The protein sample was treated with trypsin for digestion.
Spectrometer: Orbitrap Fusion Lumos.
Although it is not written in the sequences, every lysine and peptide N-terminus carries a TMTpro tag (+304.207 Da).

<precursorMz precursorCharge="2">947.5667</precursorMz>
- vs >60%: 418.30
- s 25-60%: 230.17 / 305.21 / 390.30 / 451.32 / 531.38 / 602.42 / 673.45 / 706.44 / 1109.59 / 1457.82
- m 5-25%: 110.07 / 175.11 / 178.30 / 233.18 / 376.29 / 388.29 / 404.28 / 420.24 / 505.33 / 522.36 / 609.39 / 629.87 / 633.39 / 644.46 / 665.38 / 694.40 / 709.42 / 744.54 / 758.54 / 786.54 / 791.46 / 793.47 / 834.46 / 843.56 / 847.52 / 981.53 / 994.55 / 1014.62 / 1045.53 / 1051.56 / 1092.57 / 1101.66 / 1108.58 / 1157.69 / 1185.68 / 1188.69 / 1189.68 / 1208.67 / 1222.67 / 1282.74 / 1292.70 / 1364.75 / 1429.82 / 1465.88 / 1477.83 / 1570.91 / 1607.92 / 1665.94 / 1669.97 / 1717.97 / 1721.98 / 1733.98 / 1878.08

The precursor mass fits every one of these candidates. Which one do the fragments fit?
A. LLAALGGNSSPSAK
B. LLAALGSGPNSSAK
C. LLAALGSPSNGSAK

A. Matches among the b and y ions: 18 for A, 12 for B and 12 for C.

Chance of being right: 0.99
Matched peaks:
cleaved tag 305.21
a1 390.30
b1 418.30
y1 451.32
y2-NH3 505.33
y2 522.36
b2 531.38
b3 602.42
y3 609.39
b4 673.45
y4 706.44
a5 758.54
b5 786.54
y5 793.47
b6 843.56
y7 994.55
b8 1014.62
y8 1051.56
b9 1101.66
y9 1108.58
b10 1188.69
y11 1292.70